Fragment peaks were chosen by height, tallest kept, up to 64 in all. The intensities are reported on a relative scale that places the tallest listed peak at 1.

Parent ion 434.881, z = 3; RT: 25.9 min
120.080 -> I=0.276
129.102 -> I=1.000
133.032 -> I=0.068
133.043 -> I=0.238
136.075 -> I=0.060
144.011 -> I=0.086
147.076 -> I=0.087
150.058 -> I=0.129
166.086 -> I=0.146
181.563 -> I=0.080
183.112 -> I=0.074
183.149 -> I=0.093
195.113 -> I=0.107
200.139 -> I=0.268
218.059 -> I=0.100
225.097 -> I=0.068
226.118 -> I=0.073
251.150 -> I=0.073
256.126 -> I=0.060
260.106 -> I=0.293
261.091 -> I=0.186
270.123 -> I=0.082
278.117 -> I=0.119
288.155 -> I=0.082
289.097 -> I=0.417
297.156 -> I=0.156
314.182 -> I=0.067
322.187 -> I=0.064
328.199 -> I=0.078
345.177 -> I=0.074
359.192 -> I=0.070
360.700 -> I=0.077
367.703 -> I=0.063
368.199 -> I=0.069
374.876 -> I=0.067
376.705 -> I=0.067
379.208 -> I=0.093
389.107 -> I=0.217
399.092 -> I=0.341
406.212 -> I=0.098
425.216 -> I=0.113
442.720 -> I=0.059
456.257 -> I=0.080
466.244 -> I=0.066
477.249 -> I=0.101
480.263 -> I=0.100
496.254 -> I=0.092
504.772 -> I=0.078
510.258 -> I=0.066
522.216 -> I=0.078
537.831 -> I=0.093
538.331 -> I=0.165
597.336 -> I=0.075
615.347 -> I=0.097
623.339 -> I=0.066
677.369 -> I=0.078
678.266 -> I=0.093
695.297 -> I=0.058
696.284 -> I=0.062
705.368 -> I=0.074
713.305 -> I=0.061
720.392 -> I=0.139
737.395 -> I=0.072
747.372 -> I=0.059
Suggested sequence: C[Carbamidomethyl]GAIHSSIAKQM (99%)
Modified residues: carbamidomethylation on C1
Monoisotopic mass: 1301.6220 Da
Share of listed intensity explained: 33%
Bonds covered: 9 of 11
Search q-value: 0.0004
Protein: ATP synthase F(1) complex subunit gamma, mitochondrial (ATP5F1C, P36542)
Measured neutral mass: 1301.621 Da
Assignments: 289.097 is b3, 260.106 is y2-H2O, 133.043 is a1, 261.091 is y2-NH3, 150.058 is y1, 278.117 is y2, 425.216 is int. IHSS, 477.249 is y4, 218.059 is b2, 406.212 is y3, 379.208 is int. GAIH, 270.123 is b5(2+), 288.155 is int. SSI, 328.199 is int. AKQ, 677.369 is y6, 359.192 is int. SSIA, 322.187 is int. AIH, 713.305 is b7, 442.720 is y8-NH3(2+), 747.372 is y7-NH3, 695.297 is b7-H2O

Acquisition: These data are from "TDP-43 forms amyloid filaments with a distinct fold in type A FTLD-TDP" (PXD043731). Derived from Homo sapiens. The proteins were cleaved with chymotrypsin. Acquisition details: instrument Orbitrap Eclipse, fragmentation HCD.